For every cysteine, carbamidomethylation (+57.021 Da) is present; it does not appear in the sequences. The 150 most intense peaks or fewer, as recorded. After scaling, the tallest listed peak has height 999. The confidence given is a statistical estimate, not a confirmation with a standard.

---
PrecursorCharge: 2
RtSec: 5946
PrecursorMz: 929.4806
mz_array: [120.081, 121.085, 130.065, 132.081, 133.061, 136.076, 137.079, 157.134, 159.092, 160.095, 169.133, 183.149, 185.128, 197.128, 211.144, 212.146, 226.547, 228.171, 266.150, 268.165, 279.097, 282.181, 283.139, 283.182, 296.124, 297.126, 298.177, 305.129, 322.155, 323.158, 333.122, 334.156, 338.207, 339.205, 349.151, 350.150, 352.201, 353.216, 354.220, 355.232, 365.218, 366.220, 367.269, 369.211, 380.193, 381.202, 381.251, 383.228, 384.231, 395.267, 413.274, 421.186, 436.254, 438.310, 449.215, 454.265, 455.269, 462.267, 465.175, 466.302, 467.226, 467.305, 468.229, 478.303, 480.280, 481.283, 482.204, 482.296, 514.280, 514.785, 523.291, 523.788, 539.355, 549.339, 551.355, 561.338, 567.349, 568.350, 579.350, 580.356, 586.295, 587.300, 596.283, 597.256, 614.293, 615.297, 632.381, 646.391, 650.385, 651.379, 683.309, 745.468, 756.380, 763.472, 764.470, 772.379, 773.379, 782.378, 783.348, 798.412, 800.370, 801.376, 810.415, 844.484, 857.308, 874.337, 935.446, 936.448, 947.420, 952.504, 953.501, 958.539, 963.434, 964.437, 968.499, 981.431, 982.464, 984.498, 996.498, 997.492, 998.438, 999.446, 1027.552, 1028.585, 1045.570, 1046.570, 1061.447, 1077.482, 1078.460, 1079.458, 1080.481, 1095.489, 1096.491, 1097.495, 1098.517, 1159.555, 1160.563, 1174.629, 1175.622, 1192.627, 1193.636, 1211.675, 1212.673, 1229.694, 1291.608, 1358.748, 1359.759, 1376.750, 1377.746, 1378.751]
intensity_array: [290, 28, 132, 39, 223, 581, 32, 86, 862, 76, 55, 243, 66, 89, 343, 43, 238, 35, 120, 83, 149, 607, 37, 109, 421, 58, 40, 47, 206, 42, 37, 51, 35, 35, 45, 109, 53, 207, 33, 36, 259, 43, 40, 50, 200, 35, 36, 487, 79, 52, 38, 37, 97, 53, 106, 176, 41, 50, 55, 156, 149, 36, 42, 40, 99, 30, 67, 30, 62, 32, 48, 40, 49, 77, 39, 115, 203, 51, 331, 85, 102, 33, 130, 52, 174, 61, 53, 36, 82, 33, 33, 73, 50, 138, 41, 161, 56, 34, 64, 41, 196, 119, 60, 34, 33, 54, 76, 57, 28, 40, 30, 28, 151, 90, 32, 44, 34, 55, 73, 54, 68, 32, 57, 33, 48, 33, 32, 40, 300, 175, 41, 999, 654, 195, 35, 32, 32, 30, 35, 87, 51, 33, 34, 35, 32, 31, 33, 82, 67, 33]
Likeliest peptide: AIPLATPVPPANSFWYN
ID confidence: 0.99
Modifications: none | Formula: C90H128N20O23 | Calculated mass: 1856.9461 Da | Mass error: +0.3 ppm | Matched intensity: 70% | Bonds covered: 11 of 16 | Organism: Fervidobacterium changbaicum | Measured neutral mass: 1856.947 Da | Peptide ends: one end was not made by the enzyme | Order taken from the database: A1-I2, P7-V8, P10-S13
Fragment matches:
133.061 → y1
296.124 → y2
482.204 → y3
998.438 → y8
1095.489 → y9
1291.608 → y11
185.128 → b2
282.181 → b3
395.267 → b4
466.302 → b5
567.349 → b6
763.472 → b8
1229.694 → b13
1376.750 → b14
279.097 → y2-17
465.175 → y3-17
1077.482 → y9-18
1078.460 → y9-17
549.339 → b6-18
646.391 → b7-18
745.468 → b8-18
1211.675 → b13-18
1212.673 → b13-17
1358.748 → b14-18
157.134 → a2
367.269 → a4
438.310 → a5
539.355 → a6
169.133 → int PV-28
183.149 → int IP-28
197.128 → int PV
211.144 → int IP
266.150 → int PPA
283.139 → int PAN
298.177 → int TPV
322.155 → int WY-28
334.156 → int FW
349.151 → int NSF
350.150 → int WY
365.218 → int VPPA
369.211 → int ATPV
380.193 → int PPAN
383.228 → int PLAT
421.186 → int SFW
467.226 → int PPANS
480.280 → int PLATP
579.350 → int PLATPV
614.293 → int PPANSF
120.081 → Imm-F
136.076 → Imm-Y
159.092 → Imm-W
121.085 → Imm-F 13C
137.079 → Imm-Y 13C
160.095 → Imm-W 13C
212.146 → int IP 13C
283.182 → b3 13C
297.126 → y2 13C
323.158 → int WY-28 13C
366.220 → int VPPA 13C
384.231 → int PLAT 13C
467.305 → b5 13C
468.229 → int PPANS 13C
481.283 → int PLATP 13C
568.350 → b6 13C
580.356 → int PLATPV 13C
615.297 → int PPANSF 13C
764.470 → b8 13C
999.446 → y8 13C
1079.458 → y9-17 13C
1096.491 → y9 13C
1097.495 → y9 13C2
1359.759 → b14-18 13C
1377.746 → b14 13C
1378.751 → b14 13C2

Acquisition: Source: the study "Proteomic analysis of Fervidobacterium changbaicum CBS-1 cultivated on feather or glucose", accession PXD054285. Species of origin: Fervidobacterium changbaicum. Conditions of this sample: strain: CBS-1; genome: CP026721. The proteins had been digested by trypsin. The experiment used Orbitrap Exploris 480 as its mass spectrometer.